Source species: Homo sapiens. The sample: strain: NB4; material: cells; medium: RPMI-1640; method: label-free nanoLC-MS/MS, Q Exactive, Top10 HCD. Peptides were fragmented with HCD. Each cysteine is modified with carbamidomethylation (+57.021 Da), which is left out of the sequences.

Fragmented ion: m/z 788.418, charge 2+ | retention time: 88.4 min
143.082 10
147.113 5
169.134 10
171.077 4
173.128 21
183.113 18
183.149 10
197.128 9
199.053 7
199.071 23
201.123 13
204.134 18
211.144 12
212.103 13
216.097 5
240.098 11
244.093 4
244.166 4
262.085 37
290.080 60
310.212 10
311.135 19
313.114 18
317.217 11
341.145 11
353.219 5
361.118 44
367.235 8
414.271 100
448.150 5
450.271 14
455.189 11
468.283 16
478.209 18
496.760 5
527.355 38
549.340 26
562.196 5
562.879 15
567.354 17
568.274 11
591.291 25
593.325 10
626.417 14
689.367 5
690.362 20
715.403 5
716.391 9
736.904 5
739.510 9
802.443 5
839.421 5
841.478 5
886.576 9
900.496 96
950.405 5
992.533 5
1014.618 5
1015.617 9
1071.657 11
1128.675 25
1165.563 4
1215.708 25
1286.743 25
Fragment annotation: {"y1": 147.113, "internal LP-28": 183.149, "y2": 204.134, "internal LP": 211.144, "internal ASG": 216.097, "a2": 262.085, "b2": 290.080, "internal VLP": 310.212, "y3": 317.217, "b3": 361.118, "y4": 414.271, "b4": 448.150, "y5": 527.355, "b6": 562.196, "y6": 626.417, "y7": 739.510, "y8": 886.576, "b10": 950.405, "y11": 1071.657, "y12": 1128.675, "y13": 1215.708, "y14": 1286.743}
Best candidate: CEASGGGAFLVLPLGK - 90%
Molecular formula: C70H114N18O21S; Protein match: Coronin-1A (CORO1A, P31146); Organism: Homo sapiens; Residues the ladder does not order: C1-E2, G7-A8